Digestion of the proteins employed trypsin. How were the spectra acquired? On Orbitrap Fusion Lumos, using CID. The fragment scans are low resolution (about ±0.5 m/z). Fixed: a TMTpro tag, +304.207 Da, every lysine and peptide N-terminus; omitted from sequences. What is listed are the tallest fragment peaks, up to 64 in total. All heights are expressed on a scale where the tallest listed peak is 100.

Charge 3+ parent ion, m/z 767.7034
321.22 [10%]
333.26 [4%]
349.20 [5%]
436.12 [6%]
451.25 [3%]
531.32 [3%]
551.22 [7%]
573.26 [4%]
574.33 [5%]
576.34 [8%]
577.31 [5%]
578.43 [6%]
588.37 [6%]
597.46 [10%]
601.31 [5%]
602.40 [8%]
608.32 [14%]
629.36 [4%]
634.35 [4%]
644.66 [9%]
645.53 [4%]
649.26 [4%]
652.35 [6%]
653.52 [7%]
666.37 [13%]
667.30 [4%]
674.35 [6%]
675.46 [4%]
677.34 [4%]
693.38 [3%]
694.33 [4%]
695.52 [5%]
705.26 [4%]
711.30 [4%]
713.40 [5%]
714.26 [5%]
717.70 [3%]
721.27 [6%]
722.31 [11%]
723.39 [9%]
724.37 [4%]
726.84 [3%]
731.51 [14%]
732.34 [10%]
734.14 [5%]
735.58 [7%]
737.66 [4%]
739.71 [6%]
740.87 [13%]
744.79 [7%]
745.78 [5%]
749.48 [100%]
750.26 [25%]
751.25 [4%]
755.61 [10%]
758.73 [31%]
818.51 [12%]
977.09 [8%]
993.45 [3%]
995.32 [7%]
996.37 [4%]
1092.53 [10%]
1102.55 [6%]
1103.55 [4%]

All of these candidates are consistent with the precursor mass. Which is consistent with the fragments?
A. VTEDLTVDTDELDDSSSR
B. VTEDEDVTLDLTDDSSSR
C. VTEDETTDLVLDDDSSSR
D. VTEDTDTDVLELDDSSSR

B, i.e. VTEDEDVTLDLTDDSSSR. Ion types: b and y; matched: 7 for A, 10 for B, 8 for C and 7 for D.

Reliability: 0.99
Peaks accounted for: 349.20 [y(3)] | 436.12 [y(4)] | 551.22 [y(5)] | 666.37 [y(6)] | 995.32 [y(9)] | 634.35 [b(3)] | 749.48 [b(4)] | 993.45 [b(6)] | 1092.53 [b(7)] | 818.51 [b(12) 2+] | 977.09 [b(15) 2+] | 649.26 [y(6)-NH3] | 731.51 [b(4)-H2O] | 758.73 [b(11)-H2O 2+] | 667.30 [y(6) isotope] | 996.37 [y(9) isotope]